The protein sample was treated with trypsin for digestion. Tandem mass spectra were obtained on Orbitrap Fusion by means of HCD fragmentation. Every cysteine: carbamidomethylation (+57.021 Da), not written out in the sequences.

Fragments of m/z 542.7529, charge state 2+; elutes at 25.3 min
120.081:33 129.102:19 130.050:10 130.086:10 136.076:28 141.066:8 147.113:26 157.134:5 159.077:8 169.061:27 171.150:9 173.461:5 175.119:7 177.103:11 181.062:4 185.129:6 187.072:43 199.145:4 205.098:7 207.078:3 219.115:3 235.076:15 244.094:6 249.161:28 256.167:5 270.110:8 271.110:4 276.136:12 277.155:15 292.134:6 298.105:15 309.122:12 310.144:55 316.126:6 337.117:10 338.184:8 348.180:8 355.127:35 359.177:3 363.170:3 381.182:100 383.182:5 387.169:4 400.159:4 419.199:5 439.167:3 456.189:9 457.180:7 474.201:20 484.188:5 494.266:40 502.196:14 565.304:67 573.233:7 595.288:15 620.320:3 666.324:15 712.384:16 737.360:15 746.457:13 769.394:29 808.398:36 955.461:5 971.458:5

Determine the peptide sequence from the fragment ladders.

Taking the precursor at m/z 542.7529 with its charge of 2+, we get a neutral mass of 1083.491 Da.

y series, read from the C-terminus, starting from water plus a proton (19.018):
y1 147.113: +128.095 = K
y2 310.144: +163.031 = M(+31.99)
y3 381.182: +71.038 = A
y4 494.266: +113.084 = L/I
y5 565.304: +71.038 = A
y7 769.394: +204.090 = a gap (could be F + G, in either order)
y 955.461: +186.067 = a gap (could be W, or A + D, or E + G, in either order)
Subtracting the last y ion from MH+: 129.04 = E

Combined: E<gap 186.067><gap 204.090>ALAM[Dioxidation]K. These steps give only the mass of each gap. Read L as L or I.

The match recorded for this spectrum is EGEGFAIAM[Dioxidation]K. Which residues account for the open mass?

186.067 Da is GE, whose residues add up to 186.064.
204.090 Da is GF, whose residues add up to 204.090.
Total: 1083.491 Da calculated, 1083.491 Da from the precursor.

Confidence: 90%
Fragment annotation:
imm. F 120.081
y1-H2O 129.102
y1-NH3 130.086
y1 147.113
internal AI-CO 157.134
a2 159.077
b2-H2O 169.061
internal GF-CO 177.103
internal AI 185.129
b2 187.072
internal GF 205.098
internal FA 219.115
internal AM[Dioxidation] 235.076
internal GEG 244.094
internal AIA 256.167
internal GFA 276.136
y2-H2O 292.134
b3-H2O 298.105
y2 310.144
y6-NH3++ 348.180
b4-H2O 355.127
y3-H2O 363.170
y3 381.182
internal AIAM[Dioxidation] 419.199
y4 494.266
b5-H2O 502.196
y5 565.304
b6-H2O 573.233
y7 769.394
y9 955.461